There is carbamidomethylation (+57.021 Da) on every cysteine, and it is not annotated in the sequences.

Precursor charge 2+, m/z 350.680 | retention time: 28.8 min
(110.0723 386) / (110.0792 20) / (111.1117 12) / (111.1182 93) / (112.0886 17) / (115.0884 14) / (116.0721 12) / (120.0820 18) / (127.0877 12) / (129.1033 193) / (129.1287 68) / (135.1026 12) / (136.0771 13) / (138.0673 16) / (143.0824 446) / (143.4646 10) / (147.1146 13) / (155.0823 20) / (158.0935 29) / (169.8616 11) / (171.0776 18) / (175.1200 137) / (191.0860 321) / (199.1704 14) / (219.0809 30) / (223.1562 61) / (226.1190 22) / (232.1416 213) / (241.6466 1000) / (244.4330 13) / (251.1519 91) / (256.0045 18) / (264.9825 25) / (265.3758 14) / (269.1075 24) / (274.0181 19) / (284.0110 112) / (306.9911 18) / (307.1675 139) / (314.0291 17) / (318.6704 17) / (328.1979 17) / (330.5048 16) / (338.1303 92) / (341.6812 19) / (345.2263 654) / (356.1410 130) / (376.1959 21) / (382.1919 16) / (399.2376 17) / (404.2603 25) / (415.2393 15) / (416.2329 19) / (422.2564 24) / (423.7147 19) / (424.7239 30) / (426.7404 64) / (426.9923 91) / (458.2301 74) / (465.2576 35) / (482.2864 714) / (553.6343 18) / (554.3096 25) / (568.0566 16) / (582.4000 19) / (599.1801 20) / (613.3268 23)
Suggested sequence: SMHLGR
Estimated probability: 90%
PTMs: none; Calculated mass: 699.3486 Da; Matched intensity: 70%; Measured neutral mass: 699.345 Da; Order taken from the database: none
Ions assigned:
m/z 175.1200: y1
m/z 232.1416: y2
m/z 345.2263: y3
m/z 482.2864: y4
m/z 241.6466: y4^2
m/z 613.3268: y5
m/z 307.1675: y5^2
m/z 219.0809: b2
m/z 356.1410: b3
m/z 158.0935: y1-NH3
m/z 328.1979: y3-NH3
m/z 465.2576: y4-NH3
m/z 338.1303: b3-H2O
m/z 191.0860: a2
m/z 341.6812: parent-H2O^2
m/z 223.1562: HL-CO internal
m/z 251.1519: HL internal
m/z 269.1075: MH internal
m/z 382.1919: MHL internal
m/z 110.0723: imm(H)
m/z 112.0886: imm(R-NH3)

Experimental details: The sample under study is from Homo sapiens. The peptides result from digestion with trypsin. Method used for fragmentation: HCD.